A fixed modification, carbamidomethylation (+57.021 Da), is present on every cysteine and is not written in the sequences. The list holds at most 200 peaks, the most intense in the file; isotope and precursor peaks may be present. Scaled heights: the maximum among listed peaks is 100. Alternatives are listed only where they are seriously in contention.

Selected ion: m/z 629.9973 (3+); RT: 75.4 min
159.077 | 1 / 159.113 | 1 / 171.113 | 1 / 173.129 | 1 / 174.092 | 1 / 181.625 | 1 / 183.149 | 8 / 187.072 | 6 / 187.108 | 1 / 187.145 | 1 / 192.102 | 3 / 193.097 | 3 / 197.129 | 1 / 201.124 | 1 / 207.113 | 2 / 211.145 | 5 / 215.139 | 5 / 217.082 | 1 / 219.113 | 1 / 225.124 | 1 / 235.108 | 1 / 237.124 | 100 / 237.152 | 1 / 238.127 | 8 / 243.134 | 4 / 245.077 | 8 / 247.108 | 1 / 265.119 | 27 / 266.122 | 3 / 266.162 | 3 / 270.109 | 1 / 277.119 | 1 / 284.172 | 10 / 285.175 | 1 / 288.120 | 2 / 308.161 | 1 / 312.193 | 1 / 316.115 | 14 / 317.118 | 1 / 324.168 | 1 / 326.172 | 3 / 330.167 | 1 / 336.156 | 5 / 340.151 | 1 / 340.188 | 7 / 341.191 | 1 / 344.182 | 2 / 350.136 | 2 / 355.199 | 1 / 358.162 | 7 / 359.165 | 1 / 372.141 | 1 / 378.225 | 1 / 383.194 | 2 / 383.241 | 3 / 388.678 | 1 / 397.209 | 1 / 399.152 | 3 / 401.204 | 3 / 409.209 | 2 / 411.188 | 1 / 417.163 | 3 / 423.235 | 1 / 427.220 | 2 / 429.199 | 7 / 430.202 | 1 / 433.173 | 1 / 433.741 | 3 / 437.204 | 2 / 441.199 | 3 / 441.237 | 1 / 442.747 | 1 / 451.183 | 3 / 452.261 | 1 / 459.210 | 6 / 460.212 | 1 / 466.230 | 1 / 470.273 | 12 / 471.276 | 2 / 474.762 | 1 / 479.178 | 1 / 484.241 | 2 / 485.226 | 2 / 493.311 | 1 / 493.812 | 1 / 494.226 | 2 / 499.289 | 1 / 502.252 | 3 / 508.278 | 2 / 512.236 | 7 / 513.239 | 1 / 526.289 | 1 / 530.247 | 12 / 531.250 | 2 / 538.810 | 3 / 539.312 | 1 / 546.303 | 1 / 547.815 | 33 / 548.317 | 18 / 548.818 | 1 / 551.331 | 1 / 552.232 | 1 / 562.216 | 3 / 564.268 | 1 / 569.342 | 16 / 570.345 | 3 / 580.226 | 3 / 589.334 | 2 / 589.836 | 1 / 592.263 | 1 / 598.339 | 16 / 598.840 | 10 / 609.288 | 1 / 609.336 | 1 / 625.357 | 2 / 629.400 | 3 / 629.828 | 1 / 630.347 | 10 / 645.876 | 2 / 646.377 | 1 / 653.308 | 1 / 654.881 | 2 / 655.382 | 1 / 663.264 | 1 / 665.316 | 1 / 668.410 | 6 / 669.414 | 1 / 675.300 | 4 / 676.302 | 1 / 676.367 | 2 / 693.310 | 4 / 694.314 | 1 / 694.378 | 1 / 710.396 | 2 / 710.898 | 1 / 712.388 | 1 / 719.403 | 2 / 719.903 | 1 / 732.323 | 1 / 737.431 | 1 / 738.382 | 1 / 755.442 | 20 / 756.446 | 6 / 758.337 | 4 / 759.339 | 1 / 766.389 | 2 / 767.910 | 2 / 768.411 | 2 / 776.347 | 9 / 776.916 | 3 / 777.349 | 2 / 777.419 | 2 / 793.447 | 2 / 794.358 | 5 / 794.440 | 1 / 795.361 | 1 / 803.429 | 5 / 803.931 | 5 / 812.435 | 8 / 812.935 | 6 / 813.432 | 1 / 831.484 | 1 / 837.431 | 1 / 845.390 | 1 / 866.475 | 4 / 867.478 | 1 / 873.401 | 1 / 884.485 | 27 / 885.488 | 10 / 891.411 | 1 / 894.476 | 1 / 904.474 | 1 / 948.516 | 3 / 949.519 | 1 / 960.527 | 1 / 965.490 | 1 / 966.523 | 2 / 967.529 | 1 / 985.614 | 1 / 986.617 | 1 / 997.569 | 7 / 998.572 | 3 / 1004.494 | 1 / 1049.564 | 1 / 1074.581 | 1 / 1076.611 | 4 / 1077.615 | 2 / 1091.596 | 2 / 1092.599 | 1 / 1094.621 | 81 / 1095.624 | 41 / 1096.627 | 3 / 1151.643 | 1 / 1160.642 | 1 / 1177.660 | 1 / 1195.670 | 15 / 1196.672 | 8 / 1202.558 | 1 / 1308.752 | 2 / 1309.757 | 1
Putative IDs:
  TYADELTPIESVVSVHK, high
Modified residues: none | Chemical formula: C84H134N20O29 | Mass error: +4.0 ppm | Intensity explained: 84% | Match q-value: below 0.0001 | Source protein: NADH dehydrogenase [ubiquinone] iron-sulfur protein 3, mitochondrial (Ndufs3, G3GYL3) | Neutral mass: 1886.970 Da
Peak identities: 284.172: y2, 383.241: y3, 470.273: y4, 569.342: y5, 668.410: y6, 755.442: y7, 378.225: y7++, 884.485: y8, 442.747: y8++, 997.569: y9, 499.289: y9++, 1094.621: y10, 547.815: y10++, 1195.670: y11, 598.339: y11++, 1308.752: y12, 654.881: y12++, 719.403: y13++, 776.916: y14++, 812.435: y15++, 265.119: b2, 336.156: b3, 451.183: b4, 580.226: b5, 693.310: b6, 794.358: b7, 891.411: b8, 1004.494: b9, 266.162: y2-H2O, 452.261: y4-H2O, 551.331: y5-H2O, 737.431: y7-H2O, 866.475: y8-H2O, 433.741: y8-H2O++, 1076.611: y10-H2O, 538.810: y10-H2O++, 1177.660: y11-H2O, 589.334: y11-H2O++, 645.876: y12-H2O++, 710.396: y13-H2O++, 767.910: y14-H2O++, 803.429: y15-H2O++, 247.108: b2-H2O, 433.173: b4-H2O, 562.216: b5-H2O, 675.300: b6-H2O, 776.347: b7-H2O, 873.401: b8-H2O, 1202.558: b11-H2O, 237.124: a2, 308.161: a3, 552.232: a5, 665.316: a6, 159.077: internal AD-CO, 159.113: internal SV-CO, 183.149: internal PI-CO, 187.072: internal AD, 187.108: internal SV, 187.145: internal LT-CO, 197.129: internal LT-H2O, 207.113: internal YA-CO, 211.145: internal PI, 215.139: internal LT, 217.082: internal ES, 225.124: internal EL-H2O, 235.108: internal YA, 243.134: internal EL, 245.077: internal DE, 312.193: internal LTP, 316.115: internal ADE, 324.168: internal SVH, 326.172: internal ELT-H2O, 330.167: internal IES, 340.151: internal DEL-H2O, 340.188: internal PIE, 344.182: internal ELT, 350.136: internal YAD, 358.162: internal DEL, 423.235: internal VSVH, 427.220: internal PIES, 429.199: internal ADEL, 441.237: internal ELTP, 459.210: internal DELT, 479.178: internal YADE, 526.289: internal PIESV, 625.357: internal PIESVV, 238.127: a2 M+1, 266.122: b2 M+1, 285.175: y2 M+1, 317.118: internal ADE M+1, 341.191: internal PIE M+1, 359.165: internal DEL M+1, 430.202: internal ADEL M+1, 460.212: internal DELT M+1, 471.276: y4 M+1, 539.312: y10-H2O++ M+1, 548.317: y10++ M+1, 548.818: y10++ M+2, 570.345: y5 M+1, 589.836: y11-H2O++ M+1, 598.840: y11++ M+1, 646.377: y12-H2O++ M+1, 655.382: y12++ M+1, 669.414: y6 M+1, 676.302: b6-H2O M+1, 694.314: b6 M+1, 710.898: y13-H2O++ M+1, 719.903: y13++ M+1, 756.446: y7 M+1, 768.411: y14-H2O++ M+1, 777.349: b7-H2O M+1, 777.419: y14++ M+1, 795.361: b7 M+1, 803.931: y15-H2O++ M+1, 812.935: y15++ M+1, 813.432: y15++ M+2, 867.478: y8-H2O M+1, 885.488: y8 M+1, 998.572: y9 M+1, 1077.615: y10-H2O M+1, 1095.624: y10 M+1, 1096.627: y10 M+2, 1196.672: y11 M+1, 1309.757: y12 M+1

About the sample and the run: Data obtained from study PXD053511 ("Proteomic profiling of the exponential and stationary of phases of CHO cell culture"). Material from Cricetulus griseus was analysed. Conditions of this sample: strain: CHO-K1GS (non-antibody producing); material: cell pellet; medium: CD FortiCHO with 4 mM L-glutamine; treatment: cycloheximide before harvest; dose: 100 µg/ml for 5 min; time: 96 h (exponential phase). The protease used was trypsin. Acquired on Orbitrap Eclipse with HCD.